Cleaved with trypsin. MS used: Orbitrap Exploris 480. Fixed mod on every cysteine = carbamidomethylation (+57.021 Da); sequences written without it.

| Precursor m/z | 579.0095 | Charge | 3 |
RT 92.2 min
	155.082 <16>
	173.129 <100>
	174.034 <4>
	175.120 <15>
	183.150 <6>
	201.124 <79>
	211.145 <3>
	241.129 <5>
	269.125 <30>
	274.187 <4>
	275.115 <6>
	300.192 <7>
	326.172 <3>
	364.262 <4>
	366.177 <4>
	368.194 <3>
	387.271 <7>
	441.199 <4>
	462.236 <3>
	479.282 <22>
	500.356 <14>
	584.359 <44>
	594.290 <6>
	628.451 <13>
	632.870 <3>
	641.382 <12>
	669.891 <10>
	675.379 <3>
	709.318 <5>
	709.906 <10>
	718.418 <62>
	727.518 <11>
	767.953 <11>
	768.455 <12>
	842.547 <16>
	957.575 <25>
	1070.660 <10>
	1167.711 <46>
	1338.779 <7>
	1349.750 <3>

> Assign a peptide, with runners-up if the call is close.
- TVVPGNPLDDVKLLVR (confidence 99%)

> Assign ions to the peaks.
173.129	a2
201.124	b2
718.418	y13++
1167.711	y10
584.359	y10++
269.125	int PGN
957.575	y8
479.282	y13+++
155.082	int PG
842.547	y7
175.120	y1
500.356	y4
628.451	y5
641.382	y11++
768.455	y14++ 13C
727.518	y6
767.953	y14++
669.891	y12++
1070.660	y9
709.906	y13-NH3++
300.192	b3
1338.779	y12
387.271	y3
183.150	int PL-CO
594.290	int PGNPLD
366.177	int PGNP
274.187	y2
364.262	y6++
441.199	int PLDD
211.145	int PL
632.870	y11-NH3++
368.194	int VPGN
326.172	int PLD